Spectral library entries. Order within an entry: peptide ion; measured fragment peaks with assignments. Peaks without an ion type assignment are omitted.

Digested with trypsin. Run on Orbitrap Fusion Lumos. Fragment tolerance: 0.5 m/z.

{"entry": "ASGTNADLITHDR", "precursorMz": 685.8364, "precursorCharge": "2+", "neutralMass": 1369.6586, "mz_array": [159.01,175.10,290.23,413.23,414.31,427.18,431.20,484.25,485.19,502.37,511.28,528.24,578.31,600.27,606.94,617.38,641.41,650.37,677.16,713.33,730.31,754.45,851.51,869.47,927.41,940.51,1037.57,1054.54,1064.60,1155.60,1195.68,1212.63], "intensity_array": [6,15,11,8,13,17,6,5,9,9,9,97,21,9,41,9,70,28,56,7,8,61,7,100,5,80,12,78,7,9,9,25], "annotation": ["b2","y1","y2","b5-H2O","b5-NH3","y3","b5","b6-H2O","b6-NH3","b6","y4-NH3","y4","y10 2+","b7-NH3","y11 2+","b7","y5","y12 2+","p-H2O 2+","b8-NH3","b8","y6","y7-H2O","y7","b10-NH3","y8","y9-NH3","y9","b11-NH3","y10","y11-NH3","y11"]}
Reliability: 99%